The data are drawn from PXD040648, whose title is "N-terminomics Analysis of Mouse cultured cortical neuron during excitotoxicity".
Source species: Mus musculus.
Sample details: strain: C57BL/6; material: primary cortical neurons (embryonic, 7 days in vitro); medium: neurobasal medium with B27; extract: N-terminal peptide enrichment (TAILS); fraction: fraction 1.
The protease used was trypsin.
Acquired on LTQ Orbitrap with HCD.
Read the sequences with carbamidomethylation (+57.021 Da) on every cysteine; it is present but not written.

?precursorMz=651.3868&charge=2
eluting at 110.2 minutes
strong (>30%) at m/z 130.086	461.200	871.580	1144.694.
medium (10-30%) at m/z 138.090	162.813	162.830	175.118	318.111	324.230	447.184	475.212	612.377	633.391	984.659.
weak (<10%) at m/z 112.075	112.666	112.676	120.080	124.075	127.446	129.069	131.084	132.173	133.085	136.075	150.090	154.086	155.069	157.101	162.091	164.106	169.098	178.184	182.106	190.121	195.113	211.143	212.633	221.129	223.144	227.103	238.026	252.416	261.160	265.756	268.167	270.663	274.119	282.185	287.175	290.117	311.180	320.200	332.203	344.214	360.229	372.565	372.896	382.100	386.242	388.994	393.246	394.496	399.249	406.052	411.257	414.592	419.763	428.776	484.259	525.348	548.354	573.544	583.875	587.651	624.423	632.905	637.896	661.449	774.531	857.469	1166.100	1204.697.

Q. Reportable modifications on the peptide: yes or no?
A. Yes. To report: dimethylation on the N-terminus.

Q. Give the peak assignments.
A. y1 at 175.118, y4 at 548.354, y5 at 661.449, y6 at 774.531, y7 at 871.580, y8 at 984.659, y9 at 1144.694, b2 at 318.111, a1 at 130.086, a2 at 290.117, LPL internal at 324.230, CLPL internal at 484.259, Imm-F at 120.080

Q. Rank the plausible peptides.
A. (me2)-ECLPLIIFLR, probability 90%

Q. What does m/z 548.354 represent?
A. mz=548.354; ion=y4; description=the last 4 residues (IFLR), charge 1+

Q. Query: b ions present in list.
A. b2.

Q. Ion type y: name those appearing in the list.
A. y1, y4, y5, y6, y7, y8 and y9.

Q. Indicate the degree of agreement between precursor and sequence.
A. Calculated m/z 651.3861 implies an error of +1.0 ppm.